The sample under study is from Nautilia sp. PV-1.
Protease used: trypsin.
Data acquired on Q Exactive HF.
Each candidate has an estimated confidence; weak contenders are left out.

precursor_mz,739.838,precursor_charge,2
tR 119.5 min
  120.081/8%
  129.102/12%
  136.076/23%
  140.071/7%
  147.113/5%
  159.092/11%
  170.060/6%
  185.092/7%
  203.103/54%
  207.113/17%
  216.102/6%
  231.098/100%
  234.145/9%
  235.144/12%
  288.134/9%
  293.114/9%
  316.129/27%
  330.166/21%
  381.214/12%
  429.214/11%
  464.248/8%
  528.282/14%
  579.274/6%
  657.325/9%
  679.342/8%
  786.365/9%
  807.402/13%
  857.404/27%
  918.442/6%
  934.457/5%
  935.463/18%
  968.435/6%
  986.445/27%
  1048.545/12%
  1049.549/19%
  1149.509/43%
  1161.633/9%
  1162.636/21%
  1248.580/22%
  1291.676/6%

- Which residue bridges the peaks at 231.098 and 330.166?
  Spacing 99.068 -> valine (V), residue mass 99.068.

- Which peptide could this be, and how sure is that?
    TEVYEAEEFFSK | firm

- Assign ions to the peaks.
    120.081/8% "immonium F"
  129.102/12% "y1-H2O"
  136.076/23% "immonium Y"
  140.071/7% "unassigned"
  147.113/5% "y1"
  159.092/11% "unassigned"
  170.060/6% "unassigned"
  185.092/7% "unassigned"
  203.103/54% "a2"
  207.113/17% "unassigned"
  216.102/6% "unassigned"
  231.098/100% "b2"
  234.145/9% "y2"
  235.144/12% "unassigned"
  288.134/9% "unassigned"
  293.114/9% "internal-YE"
  316.129/27% "unassigned"
  330.166/21% "b3"
  381.214/12% "y3"
  429.214/11% "unassigned"
  464.248/8% "unassigned"
  528.282/14% "y4"
  579.274/6% "unassigned"
  657.325/9% "y5"
  679.342/8% "unassigned"
  786.365/9% "y6"
  807.402/13% "unassigned"
  857.404/27% "y7"
  918.442/6% "unassigned"
  934.457/5% "unassigned"
  935.463/18% "unassigned"
  968.435/6% "y8-H2O"
  986.445/27% "y8"
  1048.545/12% "unassigned"
  1049.549/19% "unassigned"
  1149.509/43% "y9"
  1161.633/9% "unassigned"
  1162.636/21% "unassigned"
  1248.580/22% "y10"
  1291.676/6% "unassigned"
Likely interfering peptide: WELLQQVDTSTR (2+, m/z 738.38): b2 316.129, b3 429.214, y4 464.248, y5 579.274, y8 934.457